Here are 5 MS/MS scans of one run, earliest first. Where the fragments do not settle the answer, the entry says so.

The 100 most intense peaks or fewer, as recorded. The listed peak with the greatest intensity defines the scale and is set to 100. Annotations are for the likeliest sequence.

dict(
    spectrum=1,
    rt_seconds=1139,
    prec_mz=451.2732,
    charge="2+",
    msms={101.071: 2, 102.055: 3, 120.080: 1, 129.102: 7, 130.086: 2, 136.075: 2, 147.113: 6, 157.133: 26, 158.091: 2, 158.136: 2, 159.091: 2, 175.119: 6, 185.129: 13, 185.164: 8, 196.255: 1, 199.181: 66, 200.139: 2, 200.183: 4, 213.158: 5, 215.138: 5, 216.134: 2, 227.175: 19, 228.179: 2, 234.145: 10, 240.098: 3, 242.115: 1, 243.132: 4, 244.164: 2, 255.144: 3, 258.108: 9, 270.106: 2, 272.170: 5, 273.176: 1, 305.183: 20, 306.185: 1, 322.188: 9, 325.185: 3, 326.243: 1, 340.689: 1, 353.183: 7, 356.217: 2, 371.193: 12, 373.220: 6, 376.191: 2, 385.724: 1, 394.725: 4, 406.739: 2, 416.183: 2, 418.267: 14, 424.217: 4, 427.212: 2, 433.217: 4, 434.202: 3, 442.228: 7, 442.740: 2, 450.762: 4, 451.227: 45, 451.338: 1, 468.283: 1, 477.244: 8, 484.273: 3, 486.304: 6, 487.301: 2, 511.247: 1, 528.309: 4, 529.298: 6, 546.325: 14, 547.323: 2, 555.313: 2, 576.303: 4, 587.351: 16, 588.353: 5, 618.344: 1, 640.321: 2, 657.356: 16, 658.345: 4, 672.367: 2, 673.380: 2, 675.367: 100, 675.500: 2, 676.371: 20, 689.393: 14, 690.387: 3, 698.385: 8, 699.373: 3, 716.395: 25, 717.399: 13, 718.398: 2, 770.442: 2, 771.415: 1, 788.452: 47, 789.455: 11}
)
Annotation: 147.113 = y1; 234.145 = y2; 305.183 = y3; 418.267 = y4; 546.325 = y5; 675.367 = y6; 788.452 = y7; 394.725 = y7²⁺; 227.175 = b2; 356.217 = b3; 484.273 = b4; 129.102 = y1-H2O; 130.086 = y1-NH3; 216.134 = y2-H2O; 528.309 = y5-H2O; 529.298 = y5-NH3; 657.356 = y6-H2O; 658.345 = y6-NH3; 770.442 = y7-H2O; 385.724 = y7-H2O²⁺; 199.181 = a2; 215.138 = internal LE-CO; 240.098 = internal EQ-H2O; 243.132 = internal LE; 258.108 = internal EQ; 353.183 = internal LEQ-H2O; 371.193 = internal LEQ; 442.228 = internal EQIA; 101.071 = imm(Q); 102.055 = imm(E); 200.183 = a2 iso1; 228.179 = b2 iso1; 306.185 = y3 iso1; 547.323 = y5 iso1; 676.371 = y6 iso1; 789.455 = y7 iso1
ID: LLEQIASK, leaning; or ILEQIASK, doubtful
I/L variants: identical fragment masses.
Measured neutral mass: 900.532 Da
Apparently also in the isolation window: ALETLTPR, charge 2, m/z 450.76; its peaks: 175.119 = y1; 185.129 = b2; 272.170 = y2; 373.220 = y3; 486.304 = y4; 587.351 = y5; 716.395 = y6

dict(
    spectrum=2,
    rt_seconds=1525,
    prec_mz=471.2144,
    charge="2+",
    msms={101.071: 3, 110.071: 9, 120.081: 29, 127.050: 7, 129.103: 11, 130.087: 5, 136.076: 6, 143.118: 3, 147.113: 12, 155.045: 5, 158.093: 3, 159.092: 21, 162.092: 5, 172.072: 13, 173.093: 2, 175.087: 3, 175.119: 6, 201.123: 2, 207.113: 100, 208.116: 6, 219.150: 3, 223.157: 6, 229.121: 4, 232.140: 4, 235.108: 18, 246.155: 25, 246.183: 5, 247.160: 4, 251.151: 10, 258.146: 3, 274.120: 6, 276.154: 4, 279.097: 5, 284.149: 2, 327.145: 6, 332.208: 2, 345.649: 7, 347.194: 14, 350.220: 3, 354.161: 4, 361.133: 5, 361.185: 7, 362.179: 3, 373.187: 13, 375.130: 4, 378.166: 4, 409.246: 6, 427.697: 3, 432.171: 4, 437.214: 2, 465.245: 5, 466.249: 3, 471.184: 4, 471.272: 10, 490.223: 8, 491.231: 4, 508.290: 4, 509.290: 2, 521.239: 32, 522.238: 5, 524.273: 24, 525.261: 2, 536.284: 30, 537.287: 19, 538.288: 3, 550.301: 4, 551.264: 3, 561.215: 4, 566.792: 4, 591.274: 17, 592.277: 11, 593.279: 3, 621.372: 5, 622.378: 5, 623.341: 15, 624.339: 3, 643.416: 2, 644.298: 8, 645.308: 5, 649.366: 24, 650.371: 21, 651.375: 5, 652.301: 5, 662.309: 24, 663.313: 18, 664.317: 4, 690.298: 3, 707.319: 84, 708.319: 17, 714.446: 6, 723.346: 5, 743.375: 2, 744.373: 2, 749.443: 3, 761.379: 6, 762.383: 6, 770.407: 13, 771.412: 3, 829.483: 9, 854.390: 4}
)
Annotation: 147.113 = y1; 276.154 = y2; 347.194 = y3; 521.239 = y4; 707.319 = y5; 354.161 = y5²⁺; 854.390 = y6; 427.697 = y6²⁺; 235.108 = b2; 129.103 = y1-H2O; 130.087 = y1-NH3; 258.146 = y2-H2O; 690.298 = y5-NH3; 345.649 = y5-NH3²⁺; 207.113 = a2; 361.133 = internal WC[+71.0371]; 432.171 = internal WC[+71.0371]A; 561.215 = internal WC[+71.0371]AE; 120.081 = imm(F); 159.092 = imm(W); 208.116 = a2 iso1; 522.238 = y4 iso1; 708.319 = y5 iso1
ID: SFWC[+71.0371]AEK, fairly confident
Measured neutral mass: 940.414 Da
Apparently also in the isolation window: HLVDALVATEDAR, charge 3, m/z 470.59; its peaks: 175.119 = y1; 246.155 = y2; 251.151 = b2; 350.220 = b3; 361.185 = y3; 465.245 = b4; 490.223 = y4; 536.284 = b5; 591.274 = y5; 649.366 = b6; 662.309 = y6; 761.379 = y7

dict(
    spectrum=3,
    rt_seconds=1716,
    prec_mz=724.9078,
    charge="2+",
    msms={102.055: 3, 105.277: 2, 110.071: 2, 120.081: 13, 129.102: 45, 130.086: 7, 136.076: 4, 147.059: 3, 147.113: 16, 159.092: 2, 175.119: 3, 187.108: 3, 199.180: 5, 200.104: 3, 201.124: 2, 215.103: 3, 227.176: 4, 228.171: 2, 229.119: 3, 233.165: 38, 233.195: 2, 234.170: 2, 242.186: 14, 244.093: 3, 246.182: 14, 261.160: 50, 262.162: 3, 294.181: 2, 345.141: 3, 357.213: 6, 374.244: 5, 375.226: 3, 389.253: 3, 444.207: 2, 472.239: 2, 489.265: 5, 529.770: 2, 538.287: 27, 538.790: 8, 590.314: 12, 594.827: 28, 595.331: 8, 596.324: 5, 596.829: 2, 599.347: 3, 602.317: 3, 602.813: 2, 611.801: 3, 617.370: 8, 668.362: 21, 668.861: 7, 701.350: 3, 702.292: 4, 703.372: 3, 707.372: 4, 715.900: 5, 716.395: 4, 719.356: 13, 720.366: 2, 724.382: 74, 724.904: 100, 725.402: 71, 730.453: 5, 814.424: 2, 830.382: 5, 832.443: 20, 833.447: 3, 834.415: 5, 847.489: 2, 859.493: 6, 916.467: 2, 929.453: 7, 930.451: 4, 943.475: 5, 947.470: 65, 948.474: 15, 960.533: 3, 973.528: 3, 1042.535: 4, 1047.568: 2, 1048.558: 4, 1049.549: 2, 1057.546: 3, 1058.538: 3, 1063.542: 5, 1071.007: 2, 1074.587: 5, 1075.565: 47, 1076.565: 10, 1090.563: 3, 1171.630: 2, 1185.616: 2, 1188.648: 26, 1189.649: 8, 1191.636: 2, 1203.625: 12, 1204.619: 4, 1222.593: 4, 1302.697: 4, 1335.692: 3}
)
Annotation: 147.113 = y1; 246.182 = y2; 375.226 = y3; 489.265 = y4; 590.314 = y5; 719.356 = y6; 832.443 = y7; 947.470 = y8; 1075.565 = y9; 538.287 = y9²⁺; 1188.648 = y10; 594.827 = y10²⁺; 668.362 = y11²⁺; 261.160 = b2; 374.244 = b3; 617.370 = b5; 730.453 = b6; 859.493 = b7; 960.533 = b8; 1074.587 = b9; 1203.625 = b10; 602.317 = b10²⁺; 1302.697 = b11; 129.102 = y1-H2O; 130.086 = y1-NH3; 228.171 = y2-H2O; 357.213 = y3-H2O; 472.239 = y4-NH3; 701.350 = y6-H2O; 814.424 = y7-H2O; 929.453 = y8-H2O; 1058.538 = y9-NH3; 529.770 = y9-NH3²⁺; 1171.630 = y10-NH3; 1185.616 = b10-H2O; 233.165 = a2; 715.900 = precursor-H2O²⁺; 724.904 = precursor²⁺; 201.124 = internal DL-CO; 229.119 = internal DL; 242.186 = internal LK; 244.093 = internal NE; 345.141 = internal ETN; 389.253 = internal FLK; 444.207 = internal TNEV; 102.055 = imm(E); 120.081 = imm(F); 234.170 = a2 iso1; 262.162 = b2 iso1; 538.790 = y9²⁺ iso1; 595.331 = y10²⁺ iso1; 602.813 = b10²⁺ iso1; 668.861 = y11²⁺ iso1; 720.366 = y6 iso1; 725.402 = precursor²⁺ iso1; 833.447 = y7 iso1; 930.451 = y8-H2O iso1; 948.474 = y8 iso1; 1076.565 = y9 iso1; 1189.649 = y10 iso1; 1204.619 = b10 iso1
ID: LFLKDLETNEVK, confident
Modifications: none; Elemental formula: C66H109N15O21; Bond coverage: 11 of 11; Measured neutral mass: 1447.801 Da

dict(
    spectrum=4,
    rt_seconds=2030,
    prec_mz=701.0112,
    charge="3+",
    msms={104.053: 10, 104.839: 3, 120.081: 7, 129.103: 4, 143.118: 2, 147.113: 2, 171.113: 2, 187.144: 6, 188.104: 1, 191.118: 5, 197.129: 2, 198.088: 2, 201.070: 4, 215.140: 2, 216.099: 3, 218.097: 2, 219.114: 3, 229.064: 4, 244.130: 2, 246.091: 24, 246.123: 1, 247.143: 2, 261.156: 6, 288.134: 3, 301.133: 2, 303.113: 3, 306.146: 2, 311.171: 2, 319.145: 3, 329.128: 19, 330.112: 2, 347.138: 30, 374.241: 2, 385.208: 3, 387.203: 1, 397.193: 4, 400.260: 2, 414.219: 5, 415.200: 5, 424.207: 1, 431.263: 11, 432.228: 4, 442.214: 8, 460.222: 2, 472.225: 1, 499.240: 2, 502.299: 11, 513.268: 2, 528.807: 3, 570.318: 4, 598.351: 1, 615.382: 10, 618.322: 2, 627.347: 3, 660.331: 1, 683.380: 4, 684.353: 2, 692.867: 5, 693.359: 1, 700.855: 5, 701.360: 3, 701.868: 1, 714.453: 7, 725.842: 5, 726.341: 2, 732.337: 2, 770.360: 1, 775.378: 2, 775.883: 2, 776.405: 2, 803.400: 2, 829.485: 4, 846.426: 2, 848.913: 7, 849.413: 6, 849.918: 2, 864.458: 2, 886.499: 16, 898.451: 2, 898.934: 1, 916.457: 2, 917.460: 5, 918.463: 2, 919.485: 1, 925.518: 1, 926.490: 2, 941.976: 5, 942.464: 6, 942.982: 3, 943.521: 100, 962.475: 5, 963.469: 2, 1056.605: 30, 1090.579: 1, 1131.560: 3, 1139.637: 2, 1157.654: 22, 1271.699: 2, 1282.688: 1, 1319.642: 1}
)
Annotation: 776.405 = y6; 962.475 = y8; 1090.579 = y9; 1319.642 = y11; 660.331 = y11²⁺; 725.842 = y12²⁺; 775.378 = y13²⁺; 848.913 = y14²⁺; 898.451 = y15²⁺; 941.976 = y16²⁺; 219.114 = b2; 306.146 = b3; 288.134 = b3-H2O; 387.203 = b4-H2O; 770.360 = b14-H2O²⁺; 191.118 = a2; 104.053 = imm(M); 120.081 = imm(F); 726.341 = y12²⁺ iso1; 775.883 = y13²⁺ iso1; 849.413 = y14²⁺ iso1; 849.918 = y14²⁺ iso2
ID: AFSVFVMNDKGETMLQQR, fairly confident
Modifications: none; Elemental formula: C91H145N25O28S2; Bond coverage: 9 of 17; Measured neutral mass: 2100.012 Da
Apparently also in the isolation window: MNTIGGDVLAGLNK, charge 2, m/z 701.87; its peaks: 147.113 = y1; 246.091 = b2; 261.156 = y2; 347.138 = b3; 374.241 = y3; 431.263 = y4; 460.222 = b4; 502.299 = y5; 615.382 = y6; 714.453 = y7; 829.485 = y8; 886.499 = y9; 943.521 = y10; 1056.605 = y11; 1157.654 = y12; 1271.699 = y13

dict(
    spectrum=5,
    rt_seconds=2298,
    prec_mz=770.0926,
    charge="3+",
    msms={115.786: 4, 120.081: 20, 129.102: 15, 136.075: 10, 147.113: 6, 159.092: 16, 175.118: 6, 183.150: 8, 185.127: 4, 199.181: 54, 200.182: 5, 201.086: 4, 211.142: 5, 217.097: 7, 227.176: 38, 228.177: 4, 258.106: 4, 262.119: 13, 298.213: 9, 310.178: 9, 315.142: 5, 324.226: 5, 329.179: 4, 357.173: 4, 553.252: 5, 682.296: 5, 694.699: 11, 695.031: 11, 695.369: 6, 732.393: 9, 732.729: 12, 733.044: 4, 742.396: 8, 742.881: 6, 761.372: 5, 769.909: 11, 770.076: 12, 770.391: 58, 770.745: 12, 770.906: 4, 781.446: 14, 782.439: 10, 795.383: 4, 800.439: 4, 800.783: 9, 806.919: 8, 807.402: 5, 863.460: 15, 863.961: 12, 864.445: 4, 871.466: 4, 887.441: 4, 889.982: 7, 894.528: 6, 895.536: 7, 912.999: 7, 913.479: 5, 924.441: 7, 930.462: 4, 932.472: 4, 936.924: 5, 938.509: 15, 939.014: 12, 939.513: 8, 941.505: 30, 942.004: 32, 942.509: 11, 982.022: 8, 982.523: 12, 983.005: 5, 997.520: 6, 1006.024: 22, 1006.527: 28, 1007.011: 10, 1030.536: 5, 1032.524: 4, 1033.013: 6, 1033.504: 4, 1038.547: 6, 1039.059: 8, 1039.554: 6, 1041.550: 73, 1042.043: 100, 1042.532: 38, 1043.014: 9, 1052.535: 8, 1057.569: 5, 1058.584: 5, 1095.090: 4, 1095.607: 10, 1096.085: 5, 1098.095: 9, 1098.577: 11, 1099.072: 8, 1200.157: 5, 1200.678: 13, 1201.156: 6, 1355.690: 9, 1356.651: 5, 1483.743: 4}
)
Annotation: 147.113 = y1; 310.178 = y2; 553.252 = y4; 682.296 = y5; 795.383 = y6; 924.441 = y7; 1052.535 = y8; 1355.690 = y11; 742.396 = y12²⁺; 806.919 = y13²⁺; 863.460 = y14²⁺; 912.999 = y15²⁺; 941.505 = y16²⁺; 1006.024 = y17²⁺; 1041.550 = y18²⁺; 694.699 = y18³⁺; 1098.095 = y19²⁺; 732.393 = y19³⁺; 227.176 = b2; 298.213 = b3; 129.102 = y1-H2O; 997.520 = y17-NH3²⁺; 1032.524 = y18-H2O²⁺; 1033.013 = y18-NH3²⁺; 199.181 = a2; 185.127 = internal LA; 201.086 = internal AE; 120.081 = imm(F); 136.075 = imm(Y); 200.182 = a2 iso1; 228.177 = b2 iso1; 695.031 = y18³⁺ iso1; 695.369 = y18³⁺ iso2; 732.729 = y19³⁺ iso1; 863.961 = y14²⁺ iso1; 942.004 = y16²⁺ iso1; 942.509 = y16²⁺ iso2; 1006.527 = y17²⁺ iso1; 1042.043 = y18²⁺ iso1
ID: LLAEGVIEKGFVKELENEYK, fairly confident
Modifications: none; Elemental formula: C106H170N24O33; Bond coverage: 16 of 19; Measured neutral mass: 2307.256 Da

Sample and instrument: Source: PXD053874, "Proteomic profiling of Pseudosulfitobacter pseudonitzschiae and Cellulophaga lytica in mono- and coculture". Species in the dataset: Cellulophaga lytica and Pseudosulfitobacter pseudonitzschiae. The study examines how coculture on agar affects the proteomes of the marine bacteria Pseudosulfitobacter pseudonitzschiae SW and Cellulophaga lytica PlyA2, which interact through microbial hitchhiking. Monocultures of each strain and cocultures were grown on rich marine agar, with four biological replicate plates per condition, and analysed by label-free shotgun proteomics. Conditions of this sample: material: cells from agar colonies; medium: RMAR agar (1.2% agar). Digestion enzyme: trypsin. Setup: Orbitrap Exploris 480, HCD.